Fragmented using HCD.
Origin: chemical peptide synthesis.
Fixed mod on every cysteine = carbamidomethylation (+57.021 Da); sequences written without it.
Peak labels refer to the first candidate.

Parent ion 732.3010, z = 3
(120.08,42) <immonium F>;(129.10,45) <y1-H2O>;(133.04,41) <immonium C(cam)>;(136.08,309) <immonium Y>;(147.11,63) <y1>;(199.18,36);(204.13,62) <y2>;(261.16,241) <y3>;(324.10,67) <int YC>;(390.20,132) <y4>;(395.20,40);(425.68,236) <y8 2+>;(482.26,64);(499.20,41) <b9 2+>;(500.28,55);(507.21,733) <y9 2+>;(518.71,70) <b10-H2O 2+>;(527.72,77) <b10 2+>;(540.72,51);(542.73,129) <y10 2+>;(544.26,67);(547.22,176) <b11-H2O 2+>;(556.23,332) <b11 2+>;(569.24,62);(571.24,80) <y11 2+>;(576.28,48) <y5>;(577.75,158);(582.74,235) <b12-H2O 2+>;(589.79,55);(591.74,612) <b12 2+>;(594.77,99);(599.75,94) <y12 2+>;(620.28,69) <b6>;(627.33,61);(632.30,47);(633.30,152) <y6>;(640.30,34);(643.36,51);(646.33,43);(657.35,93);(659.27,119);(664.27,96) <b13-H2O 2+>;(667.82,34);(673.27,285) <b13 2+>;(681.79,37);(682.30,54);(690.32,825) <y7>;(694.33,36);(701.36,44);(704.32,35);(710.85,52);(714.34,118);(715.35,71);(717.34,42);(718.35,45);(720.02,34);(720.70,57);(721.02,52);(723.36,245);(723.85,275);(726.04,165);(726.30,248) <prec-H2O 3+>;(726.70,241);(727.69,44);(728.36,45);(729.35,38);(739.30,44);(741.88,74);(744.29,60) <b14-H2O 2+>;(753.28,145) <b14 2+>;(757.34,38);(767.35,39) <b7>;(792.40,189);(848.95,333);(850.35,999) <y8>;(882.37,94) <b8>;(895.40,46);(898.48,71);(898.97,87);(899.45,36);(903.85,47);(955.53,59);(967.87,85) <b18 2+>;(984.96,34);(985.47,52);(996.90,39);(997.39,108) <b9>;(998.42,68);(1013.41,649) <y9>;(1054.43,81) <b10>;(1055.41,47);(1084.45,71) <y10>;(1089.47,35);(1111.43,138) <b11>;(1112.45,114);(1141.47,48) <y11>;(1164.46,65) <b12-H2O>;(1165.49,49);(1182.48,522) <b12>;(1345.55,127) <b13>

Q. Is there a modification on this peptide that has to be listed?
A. No modification to report.

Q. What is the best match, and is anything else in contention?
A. SGGRFDFDDGGAYCGGWEGGK
Estimated probability: 99%
Other contenders: none close

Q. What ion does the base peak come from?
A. The peak at m/z 850.35 comes from y8, that is, the last 8 residues (CGGWEGGK), charge 1+.

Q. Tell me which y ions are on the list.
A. y1, y2, y3, y4, y5, y6, y7, y8, y9, y10, y11 and y12.

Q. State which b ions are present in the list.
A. b6, b7, b8, b9, b10, b11, b12, b13, b14 and b18.

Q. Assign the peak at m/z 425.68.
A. The peak at m/z 425.68 is the ion y8 2+, which here means the last 8 residues (CGGWEGGK), charge 2+.